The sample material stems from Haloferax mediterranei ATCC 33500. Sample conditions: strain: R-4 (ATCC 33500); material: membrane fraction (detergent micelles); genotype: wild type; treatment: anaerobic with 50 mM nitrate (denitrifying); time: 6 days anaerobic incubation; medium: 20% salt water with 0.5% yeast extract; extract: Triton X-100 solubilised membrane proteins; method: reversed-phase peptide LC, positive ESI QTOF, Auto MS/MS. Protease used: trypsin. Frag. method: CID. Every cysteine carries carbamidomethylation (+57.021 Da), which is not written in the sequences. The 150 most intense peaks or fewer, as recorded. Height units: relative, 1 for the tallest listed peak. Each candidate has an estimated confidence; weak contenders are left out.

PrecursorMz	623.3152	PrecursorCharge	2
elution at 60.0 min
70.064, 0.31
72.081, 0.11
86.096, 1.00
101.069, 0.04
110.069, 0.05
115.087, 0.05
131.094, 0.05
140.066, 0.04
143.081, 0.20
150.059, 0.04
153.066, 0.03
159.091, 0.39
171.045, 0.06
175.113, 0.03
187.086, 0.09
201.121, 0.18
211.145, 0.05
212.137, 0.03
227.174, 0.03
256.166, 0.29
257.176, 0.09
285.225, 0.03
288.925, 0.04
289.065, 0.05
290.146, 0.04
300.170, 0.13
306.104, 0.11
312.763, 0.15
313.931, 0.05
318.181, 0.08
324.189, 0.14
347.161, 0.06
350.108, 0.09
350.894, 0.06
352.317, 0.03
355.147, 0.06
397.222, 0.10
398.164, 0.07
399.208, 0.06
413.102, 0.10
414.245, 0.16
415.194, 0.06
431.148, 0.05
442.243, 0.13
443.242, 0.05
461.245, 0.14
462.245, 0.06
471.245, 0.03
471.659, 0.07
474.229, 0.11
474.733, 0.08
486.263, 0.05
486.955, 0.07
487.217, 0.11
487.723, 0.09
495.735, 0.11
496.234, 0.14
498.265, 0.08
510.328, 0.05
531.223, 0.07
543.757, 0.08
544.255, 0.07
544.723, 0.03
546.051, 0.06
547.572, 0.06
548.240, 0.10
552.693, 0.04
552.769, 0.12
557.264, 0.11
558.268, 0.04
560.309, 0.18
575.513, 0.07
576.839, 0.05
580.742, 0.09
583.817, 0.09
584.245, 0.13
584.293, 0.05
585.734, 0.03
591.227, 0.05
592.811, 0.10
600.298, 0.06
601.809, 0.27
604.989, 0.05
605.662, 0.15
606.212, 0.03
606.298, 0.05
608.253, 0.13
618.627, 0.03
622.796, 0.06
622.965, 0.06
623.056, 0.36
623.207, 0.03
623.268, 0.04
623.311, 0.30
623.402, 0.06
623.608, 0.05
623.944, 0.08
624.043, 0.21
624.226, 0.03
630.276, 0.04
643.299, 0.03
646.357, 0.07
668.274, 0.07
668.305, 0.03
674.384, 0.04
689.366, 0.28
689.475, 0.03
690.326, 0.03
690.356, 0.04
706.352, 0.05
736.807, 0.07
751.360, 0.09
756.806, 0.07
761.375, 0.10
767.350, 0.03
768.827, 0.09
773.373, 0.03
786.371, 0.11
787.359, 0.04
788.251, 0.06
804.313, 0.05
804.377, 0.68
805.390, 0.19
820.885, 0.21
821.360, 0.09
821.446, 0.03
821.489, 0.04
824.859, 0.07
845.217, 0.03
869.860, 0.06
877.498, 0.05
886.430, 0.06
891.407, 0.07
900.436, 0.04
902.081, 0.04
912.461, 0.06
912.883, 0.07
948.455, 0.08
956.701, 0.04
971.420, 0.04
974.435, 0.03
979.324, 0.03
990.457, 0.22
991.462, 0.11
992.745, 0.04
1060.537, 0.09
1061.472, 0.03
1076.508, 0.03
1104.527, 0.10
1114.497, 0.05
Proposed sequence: AALWDEVK(+43.01)DR (90%)
Modified residues: carbamylation on K8
Molecular formula: C54H84N16O18
Calculated mass: 1244.6150 Da
Explained intensity: 37%
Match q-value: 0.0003
Neutral mass: 1244.616 Da
Residues the ladder does not order: D9-R10
Ion assignments:
  290.15 y2+ +DR
  461.25 y3+ +K(+43.01)
  560.31 y4+ +V
  689.37 y5+ +E
  804.38 y6+ +D
  990.46 y7+ +W
  495.74 y7++
  143.08 b2+ +AA
  256.17 b3+ +L
  442.24 b4+ +W
  557.26 b5+ +D
  786.37 y6-H2O+
  787.36 y6-NH3+
  487.22 y7-NH3++
  543.76 y8-NH3++
  668.31 b6-H2O+
  115.09 a2+
  414.25 a4+
  623.31 prec++
  415.19 int(LWD)
  72.08 imm. V
  86.10 imm. L/I
  159.09 imm. W
  443.24 b4+ isotope
  462.25 y3+ isotope
  487.72 y7-NH3++ isotope
  544.26 y8-NH3++ isotope
  558.27 b5+ isotope
  991.46 y7+ isotope